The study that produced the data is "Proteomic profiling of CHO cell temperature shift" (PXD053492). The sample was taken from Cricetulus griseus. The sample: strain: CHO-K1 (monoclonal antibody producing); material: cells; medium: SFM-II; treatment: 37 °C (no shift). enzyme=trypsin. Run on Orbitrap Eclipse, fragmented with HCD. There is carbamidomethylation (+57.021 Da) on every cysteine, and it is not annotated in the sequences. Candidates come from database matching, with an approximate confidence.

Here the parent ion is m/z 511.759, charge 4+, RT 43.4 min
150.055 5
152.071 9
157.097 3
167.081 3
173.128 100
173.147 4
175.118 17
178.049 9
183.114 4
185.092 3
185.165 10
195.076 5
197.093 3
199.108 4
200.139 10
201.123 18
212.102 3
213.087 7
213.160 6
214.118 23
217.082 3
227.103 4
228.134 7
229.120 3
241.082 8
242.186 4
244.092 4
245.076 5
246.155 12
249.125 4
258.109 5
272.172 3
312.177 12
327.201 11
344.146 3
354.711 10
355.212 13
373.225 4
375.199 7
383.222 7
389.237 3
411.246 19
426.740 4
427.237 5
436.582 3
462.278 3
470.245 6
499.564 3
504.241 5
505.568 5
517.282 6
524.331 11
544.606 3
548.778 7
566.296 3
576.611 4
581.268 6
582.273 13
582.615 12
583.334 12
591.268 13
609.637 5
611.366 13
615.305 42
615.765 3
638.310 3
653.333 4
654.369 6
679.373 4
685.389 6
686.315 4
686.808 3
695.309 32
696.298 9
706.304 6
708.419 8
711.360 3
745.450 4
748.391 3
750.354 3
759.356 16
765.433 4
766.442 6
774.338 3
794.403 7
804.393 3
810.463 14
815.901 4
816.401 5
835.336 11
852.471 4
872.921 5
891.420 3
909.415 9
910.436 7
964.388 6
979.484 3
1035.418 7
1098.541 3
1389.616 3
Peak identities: 175.118 (y1 +R); 246.155 (y2 +A); 375.199 (y3 +E); 504.241 (y4 +E); 591.268 (y5 +S); 706.304 (y6 +D); 835.336 (y7 +E); 964.388 (y8 +E); 1035.418 (y9 +A); 1389.616 (y12 +PEK); 695.309 (y12²⁺); 759.356 (y13²⁺ +K); 815.901 (y14²⁺ +I); 872.921 (y15²⁺ +N); 615.305 (y16³⁺ +V); 201.123 (b2 +SI); 750.354 (y13-H2O²⁺); 183.114 (b2-H2O); 891.420 (b16-NH3²⁺); 173.128 (a2); 185.165 (int. IV-CO); 199.108 (int. PE-CO); 200.139 (int. KA); 213.160 (int. IV); 214.118 (int. VN); 217.082 (int. SE); 227.103 (int. PE); 228.134 (int. NI); 242.186 (int. IK); 245.076 (int. ED); 327.201 (int. IVN); 816.401 (y14²⁺ 13C)
Possible peptides:
1. SIVNIKPEKAEEDSEEAR (confidence 99%)
Formula: C85H142N24O34; Calculated monoisotopic mass: 2043.0120 Da; Intensity explained: 50%; Backbone bonds with an ion: 14 of 17; Protein match: Hsp90 co-chaperone Cdc37 (Cdc37, A0A9J7GWX8); Organism: Cricetulus griseus; Cleavage: one end was not made by the enzyme